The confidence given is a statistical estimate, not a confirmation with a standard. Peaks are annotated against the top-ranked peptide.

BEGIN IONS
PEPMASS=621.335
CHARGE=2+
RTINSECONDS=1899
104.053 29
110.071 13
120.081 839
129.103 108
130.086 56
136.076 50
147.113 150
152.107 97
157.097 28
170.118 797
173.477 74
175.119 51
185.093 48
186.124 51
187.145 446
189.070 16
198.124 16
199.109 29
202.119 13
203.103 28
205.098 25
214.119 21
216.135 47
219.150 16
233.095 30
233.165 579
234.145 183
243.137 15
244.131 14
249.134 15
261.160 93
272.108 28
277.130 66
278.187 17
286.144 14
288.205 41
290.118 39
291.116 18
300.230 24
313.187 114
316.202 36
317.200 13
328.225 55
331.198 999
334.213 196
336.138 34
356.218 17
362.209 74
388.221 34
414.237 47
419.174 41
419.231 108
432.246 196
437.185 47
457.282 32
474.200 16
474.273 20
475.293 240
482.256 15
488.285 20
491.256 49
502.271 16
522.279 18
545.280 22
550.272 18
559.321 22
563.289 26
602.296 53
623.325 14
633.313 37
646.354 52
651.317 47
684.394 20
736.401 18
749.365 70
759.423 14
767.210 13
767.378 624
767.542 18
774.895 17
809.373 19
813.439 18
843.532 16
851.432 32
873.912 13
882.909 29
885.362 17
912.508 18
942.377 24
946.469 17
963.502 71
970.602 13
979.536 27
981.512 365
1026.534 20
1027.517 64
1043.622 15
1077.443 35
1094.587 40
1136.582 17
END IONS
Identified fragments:
147.113 y1
234.145 y2
331.198 y3
432.246 y4
563.289 y5
767.378 y7
981.512 y8
491.256 y8++
1094.587 y9
261.160 b2
475.293 b3
129.103 y1-H2O
130.086 y1-NH3
216.135 y2-H2O
313.187 y3-H2O
414.237 y4-H2O
545.280 y5-H2O
602.296 y6-H2O
749.365 y7-H2O
963.502 y8-H2O
482.256 y8-H2O++
457.282 b3-H2O
233.165 a2
157.097 internal-PS-CO
185.093 internal-PS
189.070 internal-GM
199.109 internal-TP
205.098 internal-FG
233.095 internal-MT
272.108 internal-GMT-H2O
290.118 internal-GMT
300.230 internal-LK(+86.04)-CO
328.225 internal-LK(+86.04)
334.213 internal-K(+86.04)F-CO
336.138 internal-FGM
362.209 internal-K(+86.04)F
419.231 internal-K(+86.04)FG
437.185 internal-FGMT
550.272 internal-K(+86.04)FGM
104.053 imm M
120.081 imm F
Call: FLK(+86.04)FGMTPSK (prob. 90%)
Theoretical neutral mass: 1240.6526 Da
Intensity explained: 68%
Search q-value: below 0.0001
Taxon: Mus musculus
Residues the ladder does not order: F4-G5

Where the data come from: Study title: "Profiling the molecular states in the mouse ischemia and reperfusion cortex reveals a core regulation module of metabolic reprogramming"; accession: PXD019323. Sampled organism(s): Mus musculus. Digest: trypsin. Fragmentation: HCD; instrument: Q Exactive Plus.